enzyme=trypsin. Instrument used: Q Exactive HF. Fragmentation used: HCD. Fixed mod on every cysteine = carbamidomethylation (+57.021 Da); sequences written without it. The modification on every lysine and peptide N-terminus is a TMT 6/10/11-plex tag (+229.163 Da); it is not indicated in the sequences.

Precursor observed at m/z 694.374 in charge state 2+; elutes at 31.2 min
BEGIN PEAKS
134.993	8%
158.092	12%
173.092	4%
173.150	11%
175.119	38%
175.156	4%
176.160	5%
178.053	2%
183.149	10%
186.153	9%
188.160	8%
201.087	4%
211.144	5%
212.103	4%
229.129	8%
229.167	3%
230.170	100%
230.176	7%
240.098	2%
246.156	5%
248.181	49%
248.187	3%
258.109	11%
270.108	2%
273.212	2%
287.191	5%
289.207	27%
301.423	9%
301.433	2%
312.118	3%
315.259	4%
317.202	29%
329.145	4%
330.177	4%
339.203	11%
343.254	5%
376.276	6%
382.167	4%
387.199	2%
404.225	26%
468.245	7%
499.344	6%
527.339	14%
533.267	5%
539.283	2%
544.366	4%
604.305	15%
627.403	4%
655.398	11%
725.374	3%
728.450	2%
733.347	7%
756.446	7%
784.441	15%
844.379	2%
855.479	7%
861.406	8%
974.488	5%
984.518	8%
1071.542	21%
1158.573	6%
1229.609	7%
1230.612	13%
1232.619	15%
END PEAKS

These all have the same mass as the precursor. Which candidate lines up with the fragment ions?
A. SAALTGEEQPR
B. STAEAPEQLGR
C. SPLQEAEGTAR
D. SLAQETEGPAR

Answer: C
b and y ion matches: 3 for A, 3 for B, 15 for C and 4 for D.

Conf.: confident
Matched peaks: y1 (175.119), y2 (246.156), y4 (404.225), y5 (533.267), y6 (604.305), y7 (733.347), y8 (861.406), y9 (974.488), y10 (1071.542), b1 (317.202), b3 (527.339), b4 (655.398), b5 (784.441), b6 (855.479), b7 (984.518), y1-NH3 (158.092), y2-NH3 (229.129), y3-NH3 (330.177), y4-NH3 (387.199), y8-NH3 (844.379), a1 (289.207), a3 (499.344), a4 (627.403), a5 (756.446), TA internal (173.092), PL-CO internal (183.149), EA internal (201.087), PL internal (211.144), QE-H2O internal (240.098), QE internal (258.109), QEA internal (329.145), PLQ internal (339.203), PLQE internal (468.245), PLQEA internal (539.283), cleaved tag (230.170)